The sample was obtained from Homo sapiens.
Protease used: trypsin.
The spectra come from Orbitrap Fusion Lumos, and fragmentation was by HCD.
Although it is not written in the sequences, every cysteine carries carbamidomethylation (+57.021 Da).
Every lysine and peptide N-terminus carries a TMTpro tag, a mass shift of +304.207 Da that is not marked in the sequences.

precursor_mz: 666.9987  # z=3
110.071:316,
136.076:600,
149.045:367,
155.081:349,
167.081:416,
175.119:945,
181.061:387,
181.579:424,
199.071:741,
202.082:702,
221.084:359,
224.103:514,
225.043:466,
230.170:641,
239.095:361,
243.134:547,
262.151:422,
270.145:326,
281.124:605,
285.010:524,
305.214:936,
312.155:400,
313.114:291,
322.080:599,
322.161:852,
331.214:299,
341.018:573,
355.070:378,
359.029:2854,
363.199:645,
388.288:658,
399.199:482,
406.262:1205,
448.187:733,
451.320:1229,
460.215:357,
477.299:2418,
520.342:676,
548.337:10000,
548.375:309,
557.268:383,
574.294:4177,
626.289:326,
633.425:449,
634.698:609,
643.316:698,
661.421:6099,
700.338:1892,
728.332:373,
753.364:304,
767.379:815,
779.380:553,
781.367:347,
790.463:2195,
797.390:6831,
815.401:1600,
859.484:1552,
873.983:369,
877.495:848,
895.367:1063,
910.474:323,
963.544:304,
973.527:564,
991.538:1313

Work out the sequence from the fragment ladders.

Neutral mass 1997.974 Da (precursor m/z 666.9987, 3+).

y ladder from the C-terminus, baseline water + proton = 19.018:
y1 175.119: +156.101 = R
y2 262.151: +87.032 = S
y3 363.199: +101.048 = T
y5 574.294: +211.095 = maybe N + P; order not shown
y 895.367: +321.073 = a gap, left open
Final y -> MH+: 1103.61 = a gap, left open

Start at 1.007 (a proton) and follow the b series from the N-terminus:
b1 406.262: +405.255 = T with the terminal +304.21
b2 477.299: +71.037 = A
b3 548.337: +71.038 = A
b4 661.421: +113.084 = L/I
b5 790.463: +129.042 = E
b6 877.495: +87.032 = S
b7 991.538: +114.043 = N

The complement of y 895.367 lies 113.08 from b 991.538: L/I

Result: TAALESNL<gap 321.073><gap 211.095>TSR, incomplete where a mass is shown. Any L could be I.

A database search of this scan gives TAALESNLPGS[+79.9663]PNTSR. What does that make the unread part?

- PGS[+79.9663]: calculated 321.073, observed 321.073
- PN: calculated 211.096, observed 211.095
The peptide's calculated mass is 1997.974 Da.

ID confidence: near certain
Explained peaks: 155.081 (internal PG) | 175.119 (y1+) | 202.082 (internal SN) | 243.134 (internal LE) | 262.151 (y2+) | 305.214 (cleaved tag) | 322.080 (internal PGS[+79.9663]) | 322.161 (y6-H3PO4++) | 363.199 (y3+) | 399.199 (y8-H3PO4++) | 406.262 (b1+) | 448.187 (y8++) | 460.215 (y4-NH3+) | 477.299 (b2+) | 520.342 (a3+) | 548.337 (b3+) | 557.268 (y5-NH3+) | 574.294 (y5+) | 633.425 (a4+) | 643.316 (y6-H3PO4+) | 661.421 (b4+) | 700.338 (y7-H3PO4+) | 790.463 (b5+) | 797.390 (y8-H3PO4+) | 859.484 (b6-H2O+) | 877.495 (b6+) | 895.367 (y8+) | 910.474 (y9-H3PO4+) | 963.544 (a7+) | 973.527 (b7-H2O+) | 991.538 (b7+)